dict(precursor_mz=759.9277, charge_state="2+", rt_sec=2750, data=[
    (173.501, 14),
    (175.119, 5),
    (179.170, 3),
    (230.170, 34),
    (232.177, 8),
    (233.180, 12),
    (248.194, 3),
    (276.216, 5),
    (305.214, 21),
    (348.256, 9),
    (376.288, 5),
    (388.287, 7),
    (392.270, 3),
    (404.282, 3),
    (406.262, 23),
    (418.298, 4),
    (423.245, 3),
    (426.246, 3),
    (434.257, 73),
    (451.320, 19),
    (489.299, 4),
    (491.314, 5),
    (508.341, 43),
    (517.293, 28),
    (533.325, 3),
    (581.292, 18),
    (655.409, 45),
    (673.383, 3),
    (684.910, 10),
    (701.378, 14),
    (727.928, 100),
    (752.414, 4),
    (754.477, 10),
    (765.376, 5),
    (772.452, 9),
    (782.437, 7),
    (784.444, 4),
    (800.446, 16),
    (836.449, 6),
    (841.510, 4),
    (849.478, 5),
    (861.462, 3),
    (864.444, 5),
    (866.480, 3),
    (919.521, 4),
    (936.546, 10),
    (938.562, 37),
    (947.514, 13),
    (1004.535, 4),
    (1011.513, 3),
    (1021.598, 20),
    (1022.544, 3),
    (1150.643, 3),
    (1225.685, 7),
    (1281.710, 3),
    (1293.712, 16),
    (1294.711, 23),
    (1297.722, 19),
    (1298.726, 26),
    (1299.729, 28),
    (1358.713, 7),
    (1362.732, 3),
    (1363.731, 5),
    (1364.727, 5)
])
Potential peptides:
  [TMTpro]-EM[Oxidation]PSVFGK[TMTpro] [99%]
PTMs: a TMTpro tag on the N-terminus, oxidation on M2 and a TMTpro tag on K8 | Share of listed intensity explained: 60% | Backbone bonds with an ion: 7 of 7 | Residues the ladder does not order: none
Fragment annotation:
  727.928 precursor-CH4SO^2
  434.257 b1
  655.409 y3
  508.341 y2
  938.562 y6
  517.293 b2-CH4SO
  406.262 a1
  305.214 tag ion
  1021.598 y7-CH4SO
  451.320 y1
  581.292 b2
  800.446 b5-CH4SO
  701.378 b4-CH4SO
  947.514 b6-CH4SO
  754.477 y4
  836.449 a5
  864.444 b5
  491.314 y2-NH3
  765.376 b4
  841.510 y5
  1004.535 b7-CH4SO
  1011.513 b6

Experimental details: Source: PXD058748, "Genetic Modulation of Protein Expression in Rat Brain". Organism: Rattus norvegicus. Experimental condition: material: whole brain. The sample was digested using trypsin. Instrument: Orbitrap Fusion, HCD.